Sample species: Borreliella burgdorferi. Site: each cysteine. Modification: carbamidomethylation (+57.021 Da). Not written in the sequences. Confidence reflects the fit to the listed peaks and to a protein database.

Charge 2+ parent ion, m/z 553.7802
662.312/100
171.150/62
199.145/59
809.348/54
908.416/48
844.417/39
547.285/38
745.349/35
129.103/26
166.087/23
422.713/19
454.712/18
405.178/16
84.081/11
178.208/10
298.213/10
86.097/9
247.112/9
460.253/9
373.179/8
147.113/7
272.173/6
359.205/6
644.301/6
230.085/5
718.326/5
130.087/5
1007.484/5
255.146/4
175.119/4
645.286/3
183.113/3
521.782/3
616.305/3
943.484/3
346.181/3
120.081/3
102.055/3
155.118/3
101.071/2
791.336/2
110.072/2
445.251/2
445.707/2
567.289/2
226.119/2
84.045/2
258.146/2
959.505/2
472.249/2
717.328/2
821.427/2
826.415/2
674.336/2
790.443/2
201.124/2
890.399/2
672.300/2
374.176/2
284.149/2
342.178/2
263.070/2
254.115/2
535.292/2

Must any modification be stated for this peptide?
Yes; oxidation on M4 and deamidation on N5.

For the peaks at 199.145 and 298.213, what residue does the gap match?
The gap is 99.068, which matches valine (V), residue mass 99.068.

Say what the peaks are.
175.119 y1
272.173 y2
359.205 y3
460.253 y4
547.285 y5
662.312 y6
809.348 y7
405.178 y7²⁺
908.416 y8
454.712 y8²⁺
1007.484 y9
199.145 b2
298.213 b3
445.251 b4
255.146 y2-NH3
342.178 y3-NH3
644.301 y6-H2O
645.286 y6-NH3
745.349 y7-CH4SO
791.336 y7-H2O
373.179 y7-CH4SO²⁺
844.417 y8-CH4SO
890.399 y8-H2O
422.713 y8-CH4SO²⁺
445.707 y8-H2O²⁺
943.484 y9-CH4SO
171.150 a2
521.782 parent-CH4SO²⁺
247.112 int(VM[Oxidation])
263.070 int(M[Oxidation]N[Deamidated])
346.181 int(VVM[Oxidation])

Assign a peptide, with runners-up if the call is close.
VVVM[Oxidation]N[Deamidated]STSPR [99%]

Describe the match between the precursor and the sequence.
Error +1.9 ppm vs. calculated m/z 553.7792.

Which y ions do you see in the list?
y1, y2, y3, y4, y5, y6, y7, y8 and y9.

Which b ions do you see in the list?
b2, b3 and b4.

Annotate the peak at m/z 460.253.
What appears at m/z 460.253 is y4, namely the last 4 residues (TSPR), charge 1+.